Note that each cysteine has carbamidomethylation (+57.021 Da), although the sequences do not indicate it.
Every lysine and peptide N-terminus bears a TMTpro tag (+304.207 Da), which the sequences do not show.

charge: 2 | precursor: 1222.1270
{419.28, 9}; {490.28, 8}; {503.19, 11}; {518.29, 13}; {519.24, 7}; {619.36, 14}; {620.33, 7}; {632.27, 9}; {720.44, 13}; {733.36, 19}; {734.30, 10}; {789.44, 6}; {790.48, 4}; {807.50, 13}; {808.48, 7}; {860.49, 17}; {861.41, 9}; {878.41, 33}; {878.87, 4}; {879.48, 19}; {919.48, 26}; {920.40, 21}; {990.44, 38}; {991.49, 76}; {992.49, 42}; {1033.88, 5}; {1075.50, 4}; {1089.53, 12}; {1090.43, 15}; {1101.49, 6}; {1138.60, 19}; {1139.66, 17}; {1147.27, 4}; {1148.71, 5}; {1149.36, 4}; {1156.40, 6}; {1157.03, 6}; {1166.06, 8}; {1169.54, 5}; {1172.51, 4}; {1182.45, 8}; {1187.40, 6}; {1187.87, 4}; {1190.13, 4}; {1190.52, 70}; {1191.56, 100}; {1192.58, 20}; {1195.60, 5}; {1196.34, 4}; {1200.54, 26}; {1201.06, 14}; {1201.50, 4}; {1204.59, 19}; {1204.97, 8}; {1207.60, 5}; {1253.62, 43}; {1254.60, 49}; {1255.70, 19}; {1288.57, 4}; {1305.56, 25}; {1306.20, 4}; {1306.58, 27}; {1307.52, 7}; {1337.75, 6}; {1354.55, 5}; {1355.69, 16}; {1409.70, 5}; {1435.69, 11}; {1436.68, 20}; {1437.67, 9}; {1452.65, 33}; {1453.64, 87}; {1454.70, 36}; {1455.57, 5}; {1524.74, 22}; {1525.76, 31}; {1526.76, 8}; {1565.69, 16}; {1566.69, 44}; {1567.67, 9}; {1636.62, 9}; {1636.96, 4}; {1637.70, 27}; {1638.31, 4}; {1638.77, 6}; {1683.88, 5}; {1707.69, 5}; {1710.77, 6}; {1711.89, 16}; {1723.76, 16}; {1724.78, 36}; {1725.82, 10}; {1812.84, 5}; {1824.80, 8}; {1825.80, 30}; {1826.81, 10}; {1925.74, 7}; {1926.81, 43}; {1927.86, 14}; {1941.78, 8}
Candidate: GGVTTSAIFDTVAWTEQAER
Posterior probability: 0.99
Monoisotopic mass: 2442.2352 Da
Error: +1.8 ppm
Matched intensity: 50%
Cleavages seen: 15 of 19
Source protein: site-specific DNA-methyltransferase (adenine-specific) (KY5_6035, A0A291QHY2)
Position in protein: 208-227
Organism: Streptomyces formicae
Residues whose order the peaks leave open: G1-G2, Q17-R20
Peak identities:
b2	419.28
a3	490.28
y4	503.19
b3	518.29
b4	619.36
b4 13C	620.33
y5	632.27
b5	720.44
y6	733.36
y6 13C	734.30
b6-H2O	789.44
b6-H2O 13C	790.48
b6	807.50
b6 13C	808.48
b7-H2O	860.49
b7-H2O 13C	861.41
b7	878.41
y7	919.48
y8	990.44
b8	991.49
b8 13C	992.49
y9	1089.53
b9	1138.60
b9 13C	1139.66
y10-H2O	1172.51
y10	1190.52
b10	1253.62
y11-NH3	1288.57
y11	1305.56
b11	1354.55
b12-H2O	1435.69
y12	1452.65
b12	1453.64
b12 13C	1454.70
b13	1524.74
y13	1565.69
y14	1636.62
b14	1710.77
y15	1723.76
y16	1824.80
y17	1925.74

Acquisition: Sample from Streptomyces formicae. Protein cleavage by trypsin. Fragmentation was carried out by CID, with Orbitrap Eclipse as the instrument. The fragment scans are low resolution (about ±0.5 m/z).